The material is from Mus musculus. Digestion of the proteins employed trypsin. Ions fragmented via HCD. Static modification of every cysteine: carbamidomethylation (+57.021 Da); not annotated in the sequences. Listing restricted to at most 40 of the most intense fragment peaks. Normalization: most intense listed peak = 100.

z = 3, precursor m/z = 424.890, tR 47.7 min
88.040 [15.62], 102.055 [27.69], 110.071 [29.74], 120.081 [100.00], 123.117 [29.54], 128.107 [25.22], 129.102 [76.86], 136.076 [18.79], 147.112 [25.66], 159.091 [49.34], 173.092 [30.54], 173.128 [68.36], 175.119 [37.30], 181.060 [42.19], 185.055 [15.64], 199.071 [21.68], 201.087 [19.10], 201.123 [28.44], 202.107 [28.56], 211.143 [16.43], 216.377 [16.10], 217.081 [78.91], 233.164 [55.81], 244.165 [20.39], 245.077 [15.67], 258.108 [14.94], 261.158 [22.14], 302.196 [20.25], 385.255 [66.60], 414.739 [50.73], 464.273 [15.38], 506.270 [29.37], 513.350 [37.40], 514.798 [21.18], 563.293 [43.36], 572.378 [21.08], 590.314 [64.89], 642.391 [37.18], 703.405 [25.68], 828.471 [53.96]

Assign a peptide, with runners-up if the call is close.
DETVWEKPLR, 0.99

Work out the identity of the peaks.
88.04 = a1, 102.06 = Imm-E, 159.09 = Imm-W, 175.12 = y1, 217.08 = a2, 245.08 = b2, 385.26 = y3, 414.74 = y6 2+, 464.27 = y7 2+, 513.35 = y4, 514.80 = y8 2+, 642.39 = y5, 828.47 = y6

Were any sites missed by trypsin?
It has none.

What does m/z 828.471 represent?
m/z 828.471 is identified as y6, representing the last 6 residues (WEKPLR), charge 1+.

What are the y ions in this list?
y1, y3, y4, y5, y6, y7 and y8.

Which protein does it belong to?
Cytochrome P450 2D11 (Cyp2d11, P24457), residues 408 to 417; number of other genes with the same peptide: 4.